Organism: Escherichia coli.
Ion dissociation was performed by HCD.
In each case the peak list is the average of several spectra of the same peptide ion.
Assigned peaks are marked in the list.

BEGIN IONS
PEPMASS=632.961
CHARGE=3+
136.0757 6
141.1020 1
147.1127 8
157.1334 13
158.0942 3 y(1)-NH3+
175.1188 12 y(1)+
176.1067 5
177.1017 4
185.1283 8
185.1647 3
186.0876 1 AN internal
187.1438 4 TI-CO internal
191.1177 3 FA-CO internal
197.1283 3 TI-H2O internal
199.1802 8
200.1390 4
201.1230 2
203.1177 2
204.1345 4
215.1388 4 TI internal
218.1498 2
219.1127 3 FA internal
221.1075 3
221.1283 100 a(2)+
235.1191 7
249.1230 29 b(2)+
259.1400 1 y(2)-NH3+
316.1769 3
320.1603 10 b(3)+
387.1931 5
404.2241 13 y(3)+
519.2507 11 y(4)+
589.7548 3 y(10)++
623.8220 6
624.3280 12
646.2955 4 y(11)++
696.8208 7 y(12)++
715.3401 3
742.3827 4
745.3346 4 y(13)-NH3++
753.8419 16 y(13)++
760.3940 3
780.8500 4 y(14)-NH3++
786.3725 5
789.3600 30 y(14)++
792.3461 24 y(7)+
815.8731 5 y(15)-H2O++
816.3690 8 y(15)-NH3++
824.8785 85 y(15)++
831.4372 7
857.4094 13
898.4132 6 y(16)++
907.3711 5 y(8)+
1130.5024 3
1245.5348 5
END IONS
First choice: TFAANTIRDN(deam)GTDDQTR, probability 99%
Share of listed intensity explained: 73%; Bond coverage: 12 of 16; Organism: Escherichia coli